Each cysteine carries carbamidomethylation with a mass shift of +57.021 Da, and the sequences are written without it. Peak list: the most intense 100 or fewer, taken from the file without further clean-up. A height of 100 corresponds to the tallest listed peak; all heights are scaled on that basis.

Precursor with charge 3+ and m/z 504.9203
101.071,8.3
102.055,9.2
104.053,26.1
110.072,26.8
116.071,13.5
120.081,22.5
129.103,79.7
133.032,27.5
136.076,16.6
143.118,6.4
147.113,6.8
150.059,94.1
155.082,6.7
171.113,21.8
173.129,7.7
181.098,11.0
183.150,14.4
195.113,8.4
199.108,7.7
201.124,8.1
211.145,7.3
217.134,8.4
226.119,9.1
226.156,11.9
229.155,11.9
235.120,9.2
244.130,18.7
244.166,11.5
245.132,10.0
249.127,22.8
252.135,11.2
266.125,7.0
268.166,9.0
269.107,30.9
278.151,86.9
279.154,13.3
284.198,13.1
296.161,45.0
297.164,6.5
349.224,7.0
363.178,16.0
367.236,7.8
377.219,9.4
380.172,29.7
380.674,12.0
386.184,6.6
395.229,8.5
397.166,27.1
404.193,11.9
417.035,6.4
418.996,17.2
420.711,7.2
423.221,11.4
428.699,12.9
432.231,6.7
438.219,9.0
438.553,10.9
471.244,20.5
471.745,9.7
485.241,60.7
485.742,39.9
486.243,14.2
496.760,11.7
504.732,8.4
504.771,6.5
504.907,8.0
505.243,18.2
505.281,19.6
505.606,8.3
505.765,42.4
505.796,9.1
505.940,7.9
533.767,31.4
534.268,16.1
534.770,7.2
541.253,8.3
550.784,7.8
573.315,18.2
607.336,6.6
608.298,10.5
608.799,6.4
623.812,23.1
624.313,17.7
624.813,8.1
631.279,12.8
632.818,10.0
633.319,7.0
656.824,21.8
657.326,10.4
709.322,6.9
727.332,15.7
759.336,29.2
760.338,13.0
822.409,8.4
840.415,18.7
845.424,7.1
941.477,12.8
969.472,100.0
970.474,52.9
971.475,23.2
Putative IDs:
* MHQPHQPLPPTVM: almost certain
Theoretical neutral mass: 1511.7377 Da; Explained intensity: 54%; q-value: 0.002; Source protein: Beta-casein (CSN2, P02666); Taxon: Bos taurus; Observed mass: 1511.739 Da; Stretches of unproven order: M1-H2, P4-H5, P10-T11
Annotated peaks: 101.071 (immonium Q), 104.053 (immonium M), 110.072 (immonium H), 150.059 (y1+), 249.127 (y2+), 269.107 (b2+), 278.151 (internal PPT-H2O), 279.154 (internal PPT-H2O 13C), 296.161 (internal PPT), 297.164 (internal PPT 13C), 363.178 (internal HQP), 380.172 (b6++), 380.674 (b6++ 13C), 395.229 (internal PPTV), 397.166 (b3+), 428.699 (b7++), 485.241 (b8++), 485.742 (b8++ 13C), 486.243 (b8++ 13C2), 533.767 (b9++), 534.268 (b9++ 13C), 534.770 (b9++ 13C2), 573.315 (internal PHQPL), 623.812 (b11-H2O++), 624.313 (b11-H2O++ 13C), 624.813 (b11-H2O++ 13C2), 631.279 (b5+), 632.818 (b11++), 633.319 (b11++ 13C), 759.336 (b6+), 760.338 (b6+ 13C), 941.477 (a8+), 969.472 (b8+), 970.474 (b8+ 13C), 971.475 (b8+ 13C2)

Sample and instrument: The sample is from Faecalibacterium duncaniae. The study characterises the localisation and processing of the anti-inflammatory protein MAM in Faecalibacterium duncaniae A2-165. Culture supernatant peptides were sampled across growth (6, 9, 18, 25 h; four replicate cultures), and envelope and cytoplasmic fractions and a LiCl surface extract were profiled by proteomics. Conditions of this sample: strain: A2-165; medium: BHIS-GAC (brain heart infusion, yeast extract, glucose, acetate, cysteine); material: culture supernatant; extract: Oasis HLB solid-phase extraction, 10 kDa filtrate (peptides); time: 25 h (late stationary phase). No enzymatic digestion preceded the measurement of these peptides. Measured on Orbitrap Fusion Lumos (HCD).